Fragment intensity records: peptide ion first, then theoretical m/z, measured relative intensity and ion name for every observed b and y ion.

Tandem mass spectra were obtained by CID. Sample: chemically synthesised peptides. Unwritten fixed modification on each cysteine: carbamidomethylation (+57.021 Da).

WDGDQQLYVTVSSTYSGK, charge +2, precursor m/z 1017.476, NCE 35
291.1663; 1 "y3" | 359.1350; 2 "b3" | 454.2296; 8 "y4" | 465.2324; 2 "y9++" | 474.1619; 9 "b4" | 555.2773; 7 "y5" | 602.2205; 5 "b5" | 642.3093; 14 "y6"
729.3414; 61 "y7" | 730.2791; 19 "b6" | 828.4098; 25 "y8" | 843.3632; 17 "b7" | 866.9230; 6 "y16++" | 924.4365; 7 "y17++" | 929.4575; 100 "y9" | 1006.4265; 8 "b8"
1028.5259; 46 "y10" | 1105.4949; 32 "b9" | 1191.5892; 82 "y11" | 1206.5426; 6 "b10" | 1304.6732; 38 "y12" | 1305.6110; 19 "b11" | 1392.6431; 4 "b12" | 1432.7318; 23 "y13"
1479.6750; 3 "b13" | 1560.7904; 9 "y14" | 1580.7228; 2 "b14" | 1675.8174; 5 "y15" | 1732.8389; 2 "y16" | 1743.7860; 2 "b15" | 1830.8181; 1 "b16" | 1847.8657; 1 "y17"
1887.8396; 1 "b17"

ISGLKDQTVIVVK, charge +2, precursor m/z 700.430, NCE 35
201.1234; 1 "b2" | 246.1812; 21 "y2" | 258.1448; 13 "b3" | 329.7285; 1 "y6++" | 345.2496; 23 "y3" | 371.2289; 11 "b4" | 422.2322; 6 "b8++" | 451.2713; 1 "y8++"
458.3337; 32 "y4" | 471.7664; 13 "b9++" | 499.3239; 11 "b5" | 515.3188; 19 "y9++" | 528.3084; 29 "b10++" | 557.4021; 10 "y5" | 571.8608; 3 "y10++" | 577.8426; 14 "b11++"
600.3715; 57 "y11++" | 627.3768; 3 "b12++" | 643.8876; 97 "y12++" | 658.4498; 15 "y6" | 742.4094; 8 "b7" | 786.5084; 27 "y7" | 843.4570; 5 "b8" | 901.5353; 100 "y8"
942.5255; 77 "b9" | 1029.6302; 51 "y9" | 1055.6095; 52 "b10" | 1142.7144; 2 "y10" | 1154.6780; 57 "b11" | 1199.7358; 6 "y11" | 1253.7463; 35 "b12" | 1286.7678; 4 "y12"

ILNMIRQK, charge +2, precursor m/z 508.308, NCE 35
147.1128; 1 "y1" | 227.1754; 19 "b2" | 275.1714; 2 "y2" | 338.2021; 3 "y5++" | 341.2183; 19 "b3" | 371.2256; 1 "b6++" | 395.2236; 71 "y6++" | 431.2725; 25 "y3"
435.2549; 3 "b7++" | 451.7657; 74 "y7++" | 472.2588; 12 "b4" | 544.3566; 35 "y4" | 585.3429; 2 "b5" | 675.3970; 29 "y5" | 741.4440; 11 "b6" | 789.4399; 100 "y6"
869.5026; 12 "b7" | 902.5240; 6 "y7"

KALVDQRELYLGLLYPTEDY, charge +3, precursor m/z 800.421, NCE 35
264.1630; 1 "b5++" | 297.1081; 1 "y2" | 313.2234; 1 "b3" | 328.1923; 1 "b6++" | 406.2429; 1 "b7++" | 412.2918; 1 "b4" | 426.1507; 1 "y3" | 470.7642; 1 "b8++"
527.1984; 2 "y4" | 527.3062; 2 "b9++" | 527.3188; 2 "b5" | 608.8379; 2 "b10++" | 624.2512; 32 "y5" | 655.3774; 1 "b6" | 665.3799; 3 "b11++" | 693.8906; 2 "b12++"
750.4327; 13 "b13++" | 787.3145; 14 "y6" | 806.9747; 8 "b14++" | 811.4785; 1 "b7" | 888.5063; 100 "b15++" | 900.3986; 2 "y7" | 936.9725; 2 "y15++" | 937.0327; 2 "b16++"
940.5211; 1 "b8" | 987.5566; 3 "b17++" | 994.4860; 1 "y16++" | 1013.4826; 1 "y8" | 1044.0203; 1 "y17++" | 1052.0779; 13 "b18++" | 1053.6051; 2 "b9" | 1070.5040; 2 "y9"
1100.5623; 1 "y18++" | 1109.5913; 11 "b19++" | 1183.5881; 1 "y10" | 1216.6685; 1 "b10" | 1329.7526; 1 "b11" | 1346.6515; 1 "y11" | 1386.7739; 1 "b12" | 1459.7355; 1 "y12"
1499.8580; 1 "b13" | 1588.7781; 1 "y13" | 1612.9421; 1 "b14" | 1776.0055; 1 "b15"

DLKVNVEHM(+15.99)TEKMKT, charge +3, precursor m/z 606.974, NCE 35
179.1103; 1 "b3++" | 190.1041; 1 "y3++" | 229.1183; 3 "b2" | 248.1605; 5 "y2" | 254.1516; 2 "y4++" | 335.2001; 1 "b6++" | 357.2133; 5 "b3" | 369.1967; 2 "y6++"
379.2010; 6 "y3" | 442.7144; 8 "y7++" | 456.2816; 15 "b4" | 468.2509; 21 "b8++" | 507.2959; 21 "y4" | 511.2439; 31 "y8++" | 541.7686; 19 "b9++" | 570.3246; 17 "b5"
575.7652; 37 "y9++" | 592.2924; 19 "b10++" | 625.2994; 8 "y10++" | 636.3385; 5 "y5" | 656.8137; 9 "b11++" | 669.3930; 8 "b6" | 682.3209; 39 "y11++" | 720.8612; 15 "b12++"
731.8550; 100 "y12++" | 737.3862; 22 "y6" | 786.3815; 37 "b13++" | 795.9025; 59 "y13++" | 798.4356; 15 "b7" | 850.4290; 44 "b14++" | 852.4446; 2 "y14++" | 884.4216; 9 "y7"
935.4945; 5 "b8" | 1021.4805; 4 "y8" | 1082.5299; 1 "b9" | 1150.5231; 1 "y9" | 1183.5776; 1 "b10" | 1249.5916; 1 "y10" | 1312.6201; 1 "b11" | 1363.6344; 1 "y11"
1440.7151; 1 "b12"

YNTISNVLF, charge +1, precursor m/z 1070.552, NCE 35
378.2387; 1 "y3" | 379.1612; 3 "b3" | 492.2453; 4 "b4" | 492.2816; 4 "y4" | 579.2773; 9 "b5" | 579.3137; 9 "y5" | 692.3978; 3 "y6" | 693.3203; 6 "b6"
792.3887; 100 "b7" | 905.4727; 83 "b8" | 907.4883; 1 "y8"

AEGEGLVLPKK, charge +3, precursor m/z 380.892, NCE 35
138.1075; 1 "y2++" | 147.1128; 1 "y1" | 186.6339; 1 "y3++" | 201.0870; 18 "b2" | 243.1759; 1 "y4++" | 258.1085; 1 "b3" | 275.2078; 1 "y2" | 292.7101; 2 "y5++"
349.2522; 1 "y6++" | 372.2605; 7 "y3" | 377.7629; 1 "y7++" | 387.1510; 1 "b4" | 442.2842; 1 "y8++" | 444.1725; 1 "b5" | 470.7949; 100 "y9++" | 485.3446; 5 "y4"
535.3162; 14 "y10++" | 557.2566; 2 "b6" | 584.4130; 3 "y5" | 656.3250; 2 "b7" | 697.4971; 1 "y6" | 754.5186; 1 "y7" | 769.4091; 1 "b8" | 866.4618; 1 "b9"

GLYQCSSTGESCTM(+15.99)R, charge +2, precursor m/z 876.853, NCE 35
322.1544; 5 "y2" | 334.1761; 7 "b3" | 423.2020; 21 "y3" | 428.6680; 4 "y7++" | 462.2347; 12 "b4" | 479.1919; 5 "y8++" | 522.7079; 6 "y9++" | 566.2239; 5 "y10++"
583.2327; 40 "y4" | 622.2654; 16 "b5" | 646.2392; 8 "y11++" | 670.2647; 96 "y5" | 709.2974; 17 "b6" | 710.2685; 49 "y12++" | 791.8002; 77 "y13++" | 796.3294; 20 "b7"
799.3073; 19 "y6" | 848.3422; 14 "y14++" | 856.3287; 100 "y7" | 897.3771; 14 "b8" | 954.3986; 2 "b9" | 957.3765; 61 "y8" | 1044.4084; 49 "y9" | 1083.4412; 34 "b10"
1131.4406; 71 "y10" | 1170.4731; 16 "b11" | 1291.4712; 56 "y11" | 1330.5038; 11 "b12" | 1419.5298; 12 "y12" | 1431.5515; 3 "b13" | 1578.5869; 13 "b14"

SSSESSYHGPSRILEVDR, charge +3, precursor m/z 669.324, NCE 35
195.1108; 1 "y3++" | 259.6321; 1 "y4++" | 262.1034; 1 "b3" | 290.1459; 1 "y2" | 316.1741; 1 "y5++" | 389.2143; 5 "y3" | 391.1460; 3 "b4" | 433.1698; 1 "b8++"
450.7667; 3 "y7++" | 478.1780; 1 "b5" | 494.2827; 2 "y8++" | 510.2069; 1 "b10++" | 518.2569; 4 "y4" | 542.8091; 19 "y9++" | 565.2100; 3 "b6" | 571.3198; 76 "y10++"
631.3409; 12 "y5" | 639.8493; 23 "y11++" | 688.3155; 4 "b13++" | 721.3810; 27 "y12++" | 728.2733; 3 "b7" | 744.4250; 5 "y6" | 744.8575; 5 "b14++" | 764.8970; 38 "y13++"
808.4130; 69 "y14++" | 809.3788; 30 "b15++" | 858.9130; 2 "b16++" | 865.3323; 17 "b8" | 872.9343; 42 "y15++" | 900.5261; 1 "y7" | 916.4265; 100 "b17++" | 916.4503; 100 "y16++"
922.3537; 6 "b9" | 959.9663; 4 "y17++" | 987.5582; 1 "y8" | 1019.4065; 1 "b10" | 1084.6110; 1 "y9" | 1106.4385; 1 "b11" | 1141.6324; 1 "y10" | 1441.7546; 1 "y12"

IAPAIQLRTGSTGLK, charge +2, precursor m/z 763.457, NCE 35
260.1969; 1 "y2" | 282.1812; 1 "b3" | 317.2183; 1 "y3" | 332.1872; 1 "y7++" | 353.2183; 1 "b4" | 410.2378; 1 "y8++" | 418.2660; 1 "y4" | 432.2767; 1 "b8++"
466.3024; 1 "b5" | 505.2980; 1 "y5" | 511.3113; 1 "b10++" | 530.8091; 1 "y10++" | 554.8273; 1 "b11++" | 562.3195; 1 "y6" | 587.3511; 2 "y11++" | 594.3610; 1 "b6"
605.3511; 1 "b12++" | 622.8697; 1 "y12++" | 633.8619; 1 "b13++" | 663.3672; 4 "y7" | 671.3961; 100 "y13++" | 690.4039; 1 "b14++" | 706.9146; 12 "y14++" | 707.4450; 12 "b7"
819.4683; 4 "y8" | 863.5461; 3 "b8" | 932.5524; 5 "y9" | 964.5938; 1 "b9" | 1021.6153; 1 "b10" | 1060.6110; 7 "y10" | 1108.6473; 1 "b11" | 1173.6949; 3 "y11"
1209.6949; 1 "b12" | 1244.7321; 2 "y12" | 1266.7164; 1 "b13" | 1341.7849; 4 "y13" | 1379.8005; 4 "b14" | 1412.8220; 1 "y14"

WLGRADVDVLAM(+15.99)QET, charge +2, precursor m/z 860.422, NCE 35
249.1081; 1 "y2" | 300.1707; 1 "b2" | 357.1921; 1 "b3" | 377.1667; 7 "y3" | 457.2299; 1 "b8++" | 513.2932; 6 "b4" | 524.2021; 16 "y4" | 563.3062; 1 "b10++"
584.3303; 4 "b5" | 595.2392; 19 "y5" | 598.8248; 2 "b11++" | 672.3425; 7 "b12++" | 682.3297; 1 "y12++" | 699.3573; 13 "b6" | 708.3232; 37 "y6" | 710.8405; 4 "y13++"
736.3718; 20 "b13++" | 767.3825; 2 "y14++" | 798.4257; 37 "b7" | 800.8931; 100 "b14++" | 807.3917; 13 "y7" | 913.4526; 29 "b8" | 922.4186; 15 "y8" | 1012.5211; 98 "b9"
1021.4871; 5 "y9" | 1125.6051; 99 "b10" | 1136.5140; 2 "y10" | 1196.6422; 54 "b11" | 1207.5511; 2 "y11" | 1343.6776; 25 "b12" | 1363.6522; 1 "y12" | 1420.6737; 8 "y13"
1471.7362; 4 "b13" | 1533.7577; 1 "y14" | 1600.7788; 1 "b14"

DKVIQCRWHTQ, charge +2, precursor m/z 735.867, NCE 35
244.1292; 3 "b2" | 248.1241; 3 "y2" | 343.1976; 6 "b3" | 364.1854; 1 "y5++" | 385.1830; 4 "y3" | 444.2007; 1 "y6++" | 456.2816; 5 "b4" | 508.2300; 1 "y7++"
564.7720; 8 "y8++" | 571.2623; 3 "y4" | 584.3402; 3 "b5" | 612.3088; 40 "b9++" | 614.3062; 17 "y9++" | 662.8326; 26 "b10++" | 678.3537; 54 "y10++" | 727.3634; 100 "y5"
744.3709; 1 "b6" | 887.3941; 14 "y6" | 900.4720; 5 "b7" | 1015.4526; 19 "y7" | 1086.5513; 10 "b8" | 1128.5367; 18 "y8" | 1223.6102; 8 "b9" | 1227.6051; 4 "y9"
1324.6580; 1 "b10"